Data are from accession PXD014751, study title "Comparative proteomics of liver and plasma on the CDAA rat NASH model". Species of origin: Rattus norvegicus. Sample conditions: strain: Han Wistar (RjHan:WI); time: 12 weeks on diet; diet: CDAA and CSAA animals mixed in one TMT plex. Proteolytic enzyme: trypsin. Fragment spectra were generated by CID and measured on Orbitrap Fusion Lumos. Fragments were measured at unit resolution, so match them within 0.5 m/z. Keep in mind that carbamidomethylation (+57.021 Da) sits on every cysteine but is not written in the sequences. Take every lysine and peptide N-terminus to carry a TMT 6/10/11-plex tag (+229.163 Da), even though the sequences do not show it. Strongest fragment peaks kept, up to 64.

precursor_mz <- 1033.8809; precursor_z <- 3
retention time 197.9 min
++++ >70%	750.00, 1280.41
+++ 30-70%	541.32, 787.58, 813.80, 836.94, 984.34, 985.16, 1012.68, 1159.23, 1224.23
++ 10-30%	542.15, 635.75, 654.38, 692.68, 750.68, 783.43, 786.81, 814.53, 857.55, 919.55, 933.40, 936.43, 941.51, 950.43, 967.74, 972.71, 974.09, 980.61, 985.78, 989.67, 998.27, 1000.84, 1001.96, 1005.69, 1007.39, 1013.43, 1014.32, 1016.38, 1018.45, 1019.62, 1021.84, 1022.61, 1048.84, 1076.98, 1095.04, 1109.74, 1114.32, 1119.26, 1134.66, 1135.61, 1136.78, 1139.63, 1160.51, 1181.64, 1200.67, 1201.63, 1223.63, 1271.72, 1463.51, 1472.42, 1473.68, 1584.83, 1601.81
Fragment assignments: 541.32 is y5; 654.38 is y6; 783.43 is y7; 1200.67 is y10; 1473.68 is y12; 1601.81 is y13; 692.68 is b8²⁺; 750.00 is b9²⁺; 857.55 is b11²⁺; 1159.23 is b15²⁺; 1223.63 is b16²⁺; 1280.41 is b17²⁺; 1463.51 is b21²⁺; 1181.64 is b6-H2O; 813.80 is b3 or b10²⁺; 542.15 is y5 isotope; 1201.63 is y10 isotope
Leading candidate: LLKPECALDQSWCQEELPVAVR
Assignment confidence: almost certain, 99%
Other contenders: none
Mods: only the fixed ones | Chemical formula: C131[13C]8H225N33[15N]2O40S2 | Theoretical neutral mass: 3098.6299 Da | Error: -2.9 ppm | Backbone bonds with an ion: 9 of 21 | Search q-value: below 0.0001 | Neutral mass: 3098.621 Da